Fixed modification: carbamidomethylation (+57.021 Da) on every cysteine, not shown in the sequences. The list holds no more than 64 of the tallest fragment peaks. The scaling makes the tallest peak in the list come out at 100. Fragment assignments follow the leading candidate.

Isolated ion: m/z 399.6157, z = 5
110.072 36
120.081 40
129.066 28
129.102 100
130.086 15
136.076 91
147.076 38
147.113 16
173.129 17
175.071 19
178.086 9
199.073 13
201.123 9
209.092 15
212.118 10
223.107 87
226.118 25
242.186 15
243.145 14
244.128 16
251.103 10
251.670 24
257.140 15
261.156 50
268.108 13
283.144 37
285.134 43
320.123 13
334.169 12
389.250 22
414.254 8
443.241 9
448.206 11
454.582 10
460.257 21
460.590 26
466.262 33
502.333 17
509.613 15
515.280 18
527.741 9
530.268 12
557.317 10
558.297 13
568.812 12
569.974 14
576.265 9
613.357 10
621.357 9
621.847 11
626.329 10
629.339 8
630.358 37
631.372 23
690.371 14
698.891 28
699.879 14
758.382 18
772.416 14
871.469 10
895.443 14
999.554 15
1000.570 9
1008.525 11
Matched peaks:
147.113	y1
261.156	y2
389.250	y3
502.333	y4
251.670	y4 2+
631.372	y5
414.254	y7 2+
630.358	y10 2+
698.891	y11 2+
466.262	y11 3+
772.416	y12 2+
515.280	y12 3+
201.123	b2
129.102	y1-H2O
130.086	y1-NH3
243.145	y2-H2O
244.128	y2-NH3
613.357	y5-H2O
621.357	y10-H2O 2+
621.847	y10-NH3 2+
690.371	y11-NH3 2+
173.129	a2
147.076	int. SS-CO
175.071	int. SS
223.107	int. SY-CO
242.186	int. LK
251.103	int. SY
257.140	int. FH-CO
285.134	int. FH
530.268	int. FREP
110.072	Imm-H
120.081	Imm-F
136.076	Imm-Y
Putative peptide: LSSYFHFREPVELKNK
Confidence in the match: secure
Modified residues: none
Formula: C93H140N24O25
Monoisotopic mass: 1993.0421 Da
Precursor error: -0.0 ppm
Intensity explained: 67%
Cleavages seen: 10 of 15
From protein: Radial spoke head protein 9 homolog (RSPH9, Q9H1X1)

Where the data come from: Species of origin: Homo sapiens. Proteins were subjected to digestion with trypsin. Fragmentation method: HCD.